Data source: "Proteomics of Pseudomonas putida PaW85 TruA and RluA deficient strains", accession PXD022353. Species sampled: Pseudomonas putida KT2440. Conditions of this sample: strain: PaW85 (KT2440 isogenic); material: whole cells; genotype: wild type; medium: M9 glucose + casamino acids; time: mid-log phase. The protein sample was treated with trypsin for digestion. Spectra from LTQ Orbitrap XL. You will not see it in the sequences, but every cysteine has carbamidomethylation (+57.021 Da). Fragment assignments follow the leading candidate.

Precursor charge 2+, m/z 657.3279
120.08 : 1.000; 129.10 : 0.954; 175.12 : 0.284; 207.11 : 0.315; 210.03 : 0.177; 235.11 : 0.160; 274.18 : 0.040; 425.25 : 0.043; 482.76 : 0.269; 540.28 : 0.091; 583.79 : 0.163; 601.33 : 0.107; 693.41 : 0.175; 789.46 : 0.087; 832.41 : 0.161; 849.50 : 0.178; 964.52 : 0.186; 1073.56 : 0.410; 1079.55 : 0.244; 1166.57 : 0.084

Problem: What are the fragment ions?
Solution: y1 (175.12), y5 (693.41), y7 (849.50), y7²⁺ (425.25), y8 (964.52), y8²⁺ (482.76), y9 (1079.55), y9²⁺ (540.28), y10 (1166.57), y10²⁺ (583.79), b2 (235.11), a2 (207.11), imm F (120.08)

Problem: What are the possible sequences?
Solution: FSDN[Deamidated]GVNYIKR
Probability correct: 0.99

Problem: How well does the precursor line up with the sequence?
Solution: With a calculated m/z of 657.3279, the error comes to +0.1 ppm.

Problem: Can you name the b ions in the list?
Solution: b2.

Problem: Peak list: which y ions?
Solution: y1, y5, y7, y8, y9 and y10.

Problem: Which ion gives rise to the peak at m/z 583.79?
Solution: At m/z 583.79 the ion is y10²⁺, which denotes the last 10 residues (SDNGVNYIKR), charge 2+.